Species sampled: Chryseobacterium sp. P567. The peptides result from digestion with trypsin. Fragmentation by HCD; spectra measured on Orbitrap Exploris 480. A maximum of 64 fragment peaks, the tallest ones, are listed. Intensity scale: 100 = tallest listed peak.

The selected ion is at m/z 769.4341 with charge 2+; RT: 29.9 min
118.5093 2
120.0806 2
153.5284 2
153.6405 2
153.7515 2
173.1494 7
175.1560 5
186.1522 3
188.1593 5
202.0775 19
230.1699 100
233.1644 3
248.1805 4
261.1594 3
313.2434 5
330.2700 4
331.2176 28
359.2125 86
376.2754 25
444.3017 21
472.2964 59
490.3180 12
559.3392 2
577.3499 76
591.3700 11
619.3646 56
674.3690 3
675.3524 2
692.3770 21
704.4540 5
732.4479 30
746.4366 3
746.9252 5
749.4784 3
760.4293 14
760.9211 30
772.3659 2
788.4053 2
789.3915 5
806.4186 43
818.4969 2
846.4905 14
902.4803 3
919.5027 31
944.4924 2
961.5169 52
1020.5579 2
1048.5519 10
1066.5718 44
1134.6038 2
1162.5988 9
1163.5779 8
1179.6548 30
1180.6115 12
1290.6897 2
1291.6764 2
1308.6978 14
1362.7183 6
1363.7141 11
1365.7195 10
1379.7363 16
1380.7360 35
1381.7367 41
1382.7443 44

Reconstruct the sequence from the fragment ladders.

Precursor record: m/z 769.4341 | charge 2+ | neutral mass 1536.854 Da.

y ions: C-terminus first, starting mass water plus a proton (19.018):
y1 376.2754: +357.2576 = K(+229.16)
y2 490.3180: +114.0426 = N
y3 577.3499: +87.0319 = S
y4 692.3770: +115.0271 = D
y5 806.4186: +114.0416 = N
y6 919.5027: +113.0841 = L/I
y7 1066.5718: +147.0691 = F
y8 1179.6548: +113.0830 = L/I
Last y ion to MH+: 358.21 = E with the terminal +229.16

The b ions, taken from the N-terminus, build up from a proton (1.007):
b1 359.2125: +358.2052 = E with the terminal +229.16
b2 472.2964: +113.0839 = L/I
b3 619.3646: +147.0682 = F
b4 732.4479: +113.0833 = L/I
b5 846.4905: +114.0426 = N
b6 961.5169: +115.0264 = D
b7 1048.5519: +87.0350 = S
b8 1162.5988: +114.0469 = N
Remaining mass between the last b ion and MH+ - H2O: 357.25 = K(+229.16)

The sequence assigned to this spectrum is [TMT6plex]-EIFLNDSNK[TMT6plex], and its computed mass is 1536.855 Da. These steps cannot tell L from I.

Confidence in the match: 0.99
Matched peaks: 230.1699 is whole tag; 359.2125 is b1; 577.3499 is y3; 472.2964 is b2; 619.3646 is b3; 961.5169 is b6; 1066.5718 is y7; 806.4186 is y5; 919.5027 is y6; 732.4479 is b4; 760.9211 is prec-NH3^2+; 1179.6548 is y8; 331.2176 is a1; 376.2754 is y1; 692.3770 is y4; 444.3017 is a2; 846.4905 is b5; 760.4293 is prec-H2O^2+; 490.3180 is y2; 591.3700 is a3; 1048.5519 is b7; 1162.5988 is b8; 789.3915 is y5-NH3; 704.4540 is a4; 233.1644 is int IF-CO; 261.1594 is int IF; 674.3690 is y4-H2O; 902.4803 is y6-NH3; 1134.6038 is a8; 818.4969 is a5; 559.3392 is y3-H2O; 944.4924 is b6-NH3; 120.0806 is imm(F); 1020.5579 is a7; 675.3524 is y4-NH3; 788.4053 is y5-H2O